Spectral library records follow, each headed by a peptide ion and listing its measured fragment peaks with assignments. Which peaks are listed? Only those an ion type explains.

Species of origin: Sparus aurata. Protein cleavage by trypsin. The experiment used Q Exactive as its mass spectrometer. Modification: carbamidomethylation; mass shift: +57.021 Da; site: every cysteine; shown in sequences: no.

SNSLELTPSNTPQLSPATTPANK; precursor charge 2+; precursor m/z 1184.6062
271.102 15 b3-H2O
289.113 10 b3
339.200 8 int(PQL)
344.180 10 int(ELT)
400.181 17 int(TPSN)
429.243 35 y4
513.228 21 b5-H2O
530.290 11 y5
531.238 17 b5
626.312 10 b6-H2O
631.338 13 y6
727.359 11 b7-H2O
745.368 11 b7
799.427 52 y8
886.459 26 y9
999.540 12 y10
1224.642 50 y12
1605.807 15 y16-H2O
1623.827 90 y16
1624.826 100 y16 iso1
1724.870 16 y17
Confidence: very strong